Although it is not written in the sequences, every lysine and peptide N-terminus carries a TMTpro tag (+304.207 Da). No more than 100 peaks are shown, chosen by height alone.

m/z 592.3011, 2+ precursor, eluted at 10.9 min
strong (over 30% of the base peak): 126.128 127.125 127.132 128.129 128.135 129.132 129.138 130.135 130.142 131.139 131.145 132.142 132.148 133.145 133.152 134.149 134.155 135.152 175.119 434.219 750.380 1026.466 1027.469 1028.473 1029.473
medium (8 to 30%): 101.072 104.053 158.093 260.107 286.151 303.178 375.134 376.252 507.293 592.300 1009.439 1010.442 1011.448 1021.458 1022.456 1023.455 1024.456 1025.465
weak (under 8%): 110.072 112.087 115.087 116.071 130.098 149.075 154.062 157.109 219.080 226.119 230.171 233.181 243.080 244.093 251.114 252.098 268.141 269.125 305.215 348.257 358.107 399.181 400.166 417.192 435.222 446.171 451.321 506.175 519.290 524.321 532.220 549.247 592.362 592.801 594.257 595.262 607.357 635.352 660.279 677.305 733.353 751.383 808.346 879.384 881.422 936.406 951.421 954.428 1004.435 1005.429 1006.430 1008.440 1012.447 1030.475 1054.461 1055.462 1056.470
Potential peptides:
- AMQDMQR: 0.99
PTMs: only the fixed ones | Precursor mass error: +5.6 ppm | Explained intensity: 76% | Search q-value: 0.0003 | Observed mass: 1182.588 Da
Ions assigned:
101.072 → Imm-Q
104.053 → Imm-M
112.087 → Imm-R-NH3
126.128 → tag reporter
127.125 → tag reporter
127.132 → tag reporter
128.129 → tag reporter
128.135 → tag reporter
129.132 → tag reporter
129.138 → tag reporter
130.135 → tag reporter
130.142 → tag reporter
131.139 → tag reporter
131.145 → tag reporter
132.142 → tag reporter
132.148 → tag reporter
133.145 → tag reporter
133.152 → tag reporter
134.149 → tag reporter
134.155 → tag reporter
135.152 → tag reporter
157.109 → y1-H2O
158.093 → y1-NH3
175.119 → y1
244.093 → int QD
260.107 → int MQ
286.151 → y2-NH3
303.178 → y2
305.215 → intact tag
348.257 → a1
375.134 → int MQD
376.252 → b1
417.192 → y3-NH3
434.219 → y3
435.222 → y3+i
506.175 → int MQDM
507.293 → b2
532.220 → y4-NH3
549.247 → y4
592.300 → precursor^2
592.801 → precursor^2+i
607.357 → a3
635.352 → b3
660.279 → y5-NH3
677.305 → y5
733.353 → b4-NH3
750.380 → b4
751.383 → b4+i
808.346 → y6
881.422 → b5

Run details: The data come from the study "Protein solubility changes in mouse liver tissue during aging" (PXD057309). The analysed material came from Mus musculus. Proteins were digested with trypsin. Acquisition: HCD on Orbitrap Exploris 480.